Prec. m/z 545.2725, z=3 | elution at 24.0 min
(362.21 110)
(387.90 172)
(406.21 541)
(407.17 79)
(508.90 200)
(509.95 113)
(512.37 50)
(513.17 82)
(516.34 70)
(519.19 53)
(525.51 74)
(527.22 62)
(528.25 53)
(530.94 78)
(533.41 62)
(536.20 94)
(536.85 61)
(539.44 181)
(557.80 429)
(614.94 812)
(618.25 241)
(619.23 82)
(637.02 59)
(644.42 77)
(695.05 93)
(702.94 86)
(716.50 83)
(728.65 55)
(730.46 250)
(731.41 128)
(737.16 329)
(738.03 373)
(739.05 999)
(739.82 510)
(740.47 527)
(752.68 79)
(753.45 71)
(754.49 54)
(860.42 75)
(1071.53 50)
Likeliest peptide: (+304.21)-GPGQSERPDC(+57.02)AR
Confidence: 99%
Modifications: a TMTpro tag on the N-terminus and carbamidomethylation on C10 | Theoretical neutral mass: 1632.7963 Da | Precursor mass error: -0.4 ppm | Backbone bonds with an ion: 8 of 11 | Organism: Homo sapiens
Assignments: {"362.21": "b1", "387.90": "y6(2+)", "406.21": "y3", "407.17": "y3 iso1", "508.90": "b7(2+)", "516.34": "b3", "539.44": "parent-H2O(3+)", "614.94": "b9(2+)", "618.25": "y5", "619.23": "y5 iso1", "637.02": "y11(2+)", "644.42": "b4", "695.05": "b10(2+)", "730.46": "b11(2+)", "860.42": "b6"}

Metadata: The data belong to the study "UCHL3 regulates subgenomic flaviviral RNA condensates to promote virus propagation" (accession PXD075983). The sample was sourced from Homo sapiens. The sample: strain: HEK293; material: streptavidin pulldown of cell lysate; extract: biotinylated proteins (BASU proximity labelling, streptavidin enrichment); mixed conditions: ZIKV sfRNA-BoxB or control RNA motif, Zika virus or mock infection. The digestion used trypsin. Recorded with CID fragmentation (instrument: Q Exactive HF). Low-resolution MS/MS; allow 0.5 m/z on fragment masses.